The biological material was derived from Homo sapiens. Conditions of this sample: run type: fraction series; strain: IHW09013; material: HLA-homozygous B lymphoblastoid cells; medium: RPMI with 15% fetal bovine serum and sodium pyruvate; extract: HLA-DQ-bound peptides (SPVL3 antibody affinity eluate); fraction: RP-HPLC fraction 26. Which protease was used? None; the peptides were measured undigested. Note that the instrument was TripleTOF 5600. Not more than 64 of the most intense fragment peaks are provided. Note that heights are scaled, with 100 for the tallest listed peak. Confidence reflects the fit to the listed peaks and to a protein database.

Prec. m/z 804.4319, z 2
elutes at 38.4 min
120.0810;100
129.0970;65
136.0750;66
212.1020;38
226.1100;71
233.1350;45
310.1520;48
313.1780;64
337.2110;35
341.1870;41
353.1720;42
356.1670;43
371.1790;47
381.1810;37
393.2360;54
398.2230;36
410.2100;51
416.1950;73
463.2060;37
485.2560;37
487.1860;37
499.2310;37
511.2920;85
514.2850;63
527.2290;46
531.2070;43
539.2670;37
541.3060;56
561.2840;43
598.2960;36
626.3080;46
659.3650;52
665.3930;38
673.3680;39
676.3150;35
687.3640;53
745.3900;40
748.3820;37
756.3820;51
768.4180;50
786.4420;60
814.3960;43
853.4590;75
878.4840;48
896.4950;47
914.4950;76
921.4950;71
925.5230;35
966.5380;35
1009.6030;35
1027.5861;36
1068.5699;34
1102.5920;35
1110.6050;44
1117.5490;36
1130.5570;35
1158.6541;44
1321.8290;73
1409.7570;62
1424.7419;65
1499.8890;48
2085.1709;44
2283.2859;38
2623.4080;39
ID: ESKTLGAVQIMNGLF [0.90]
Formula: C71H118N18O22S | Calculated monoisotopic mass: 1606.8389 Da | Precursor mass error: +6.4 ppm | Intensity explained: 27% | Bond coverage: 5 of 14 | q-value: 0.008 | Protein match: B-lymphocyte antigen CD20 (MS4A1, P11836) | Location: 48-62 | Taxon: Homo sapiens | Measured neutral mass: 1606.849 Da
Fragment ions:
- immonium F, 120.0810
- int IMNG, 416.1950
- b10 2+, 514.2850
- b5-H2O, 541.3060
- b7, 687.3640
- b8-H2O, 768.4180
- b8, 786.4420
- b9-H2O, 896.4950
- b9, 914.4950
- y8, 921.4950
- b10-H2O, 1009.6030
- b10, 1027.5861
- b11, 1158.6541
- b14-H2O, 1424.7419